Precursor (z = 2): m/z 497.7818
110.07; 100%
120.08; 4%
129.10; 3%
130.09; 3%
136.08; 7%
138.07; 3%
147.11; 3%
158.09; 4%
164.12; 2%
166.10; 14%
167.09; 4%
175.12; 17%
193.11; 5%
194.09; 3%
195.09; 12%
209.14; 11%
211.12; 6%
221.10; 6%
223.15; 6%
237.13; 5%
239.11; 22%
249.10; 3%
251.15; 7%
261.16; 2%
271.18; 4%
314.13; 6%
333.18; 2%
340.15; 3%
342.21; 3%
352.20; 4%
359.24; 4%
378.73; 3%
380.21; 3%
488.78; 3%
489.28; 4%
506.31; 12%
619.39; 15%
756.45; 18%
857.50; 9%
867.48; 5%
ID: HTHLFALR
How sure: confident, 99%
Modified residues: none
Precursor error: -1.8 ppm
Explained intensity: 72%
Bonds covered: 6 of 7
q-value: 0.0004
Measured neutral mass: 993.549 Da
Stretches of unproven order: A6-L7
Fragment ions:
110.07; 100% (immonium H)
120.08; 4% (immonium F)
129.10; 3% (none)
130.09; 3% (none)
136.08; 7% (none)
138.07; 3% (none)
147.11; 3% (none)
158.09; 4% (y1-NH3)
164.12; 2% (none)
166.10; 14% (none)
167.09; 4% (none)
175.12; 17% (y1)
193.11; 5% (none)
194.09; 3% (none)
195.09; 12% (none)
209.14; 11% (none)
211.12; 6% (a2)
221.10; 6% (b2-H2O)
223.15; 6% (int. HL-CO)
237.13; 5% (none)
239.11; 22% (b2)
249.10; 3% (none)
251.15; 7% (int. HL)
261.16; 2% (int. LF)
271.18; 4% (y2-NH3)
314.13; 6% (none)
333.18; 2% (none)
340.15; 3% (none)
342.21; 3% (y3-NH3)
352.20; 4% (int. THL)
359.24; 4% (y3)
378.73; 3% (y6(2+))
380.21; 3% (none)
488.78; 3% (precursor-H2O(2+))
489.28; 4% (y4-NH3)
506.31; 12% (y4)
619.39; 15% (y5)
756.45; 18% (y6)
857.50; 9% (y7)
867.48; 5% (none)

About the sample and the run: The sample was sourced from Rattus norvegicus. Recorded for this sample: method: nanoLC-MS/MS, data-dependent acquisition, label-free. Protein cleavage by trypsin.